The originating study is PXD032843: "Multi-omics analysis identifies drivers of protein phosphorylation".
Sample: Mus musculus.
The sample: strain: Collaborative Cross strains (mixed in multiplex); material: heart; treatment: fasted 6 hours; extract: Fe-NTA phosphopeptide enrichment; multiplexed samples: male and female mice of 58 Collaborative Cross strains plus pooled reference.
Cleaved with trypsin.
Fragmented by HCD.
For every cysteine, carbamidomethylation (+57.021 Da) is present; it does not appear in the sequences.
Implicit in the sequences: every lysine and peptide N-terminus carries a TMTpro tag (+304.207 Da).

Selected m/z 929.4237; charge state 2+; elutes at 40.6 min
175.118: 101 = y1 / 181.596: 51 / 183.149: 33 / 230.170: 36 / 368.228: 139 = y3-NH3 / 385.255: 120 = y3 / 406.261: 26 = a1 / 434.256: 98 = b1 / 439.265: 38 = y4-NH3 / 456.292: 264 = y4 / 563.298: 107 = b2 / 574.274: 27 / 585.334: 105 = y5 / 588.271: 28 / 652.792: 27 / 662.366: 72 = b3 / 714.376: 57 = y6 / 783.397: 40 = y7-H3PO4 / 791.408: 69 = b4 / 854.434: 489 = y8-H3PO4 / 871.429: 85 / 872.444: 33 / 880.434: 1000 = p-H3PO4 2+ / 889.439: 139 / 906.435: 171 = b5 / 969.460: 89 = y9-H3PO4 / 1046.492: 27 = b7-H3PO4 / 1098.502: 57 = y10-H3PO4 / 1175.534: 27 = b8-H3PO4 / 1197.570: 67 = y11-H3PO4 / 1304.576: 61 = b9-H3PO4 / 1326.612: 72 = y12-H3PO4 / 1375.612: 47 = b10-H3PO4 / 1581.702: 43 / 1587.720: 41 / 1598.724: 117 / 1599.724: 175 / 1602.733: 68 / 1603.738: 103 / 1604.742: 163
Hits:
1. EEVEDAS(+79.97)EEAPLR - confident, 99%
Calculated mass: 1856.8366 Da
Share of listed intensity explained: 74%
From protein: Isoform 2 of Sarcalumenin (Srl, Q7TQ48-1)
Position in protein: 458-470
Species: Mus musculus
Specificity: one end was not made by the enzyme
Residues whose order the peaks leave open: A6-S7, P11-L12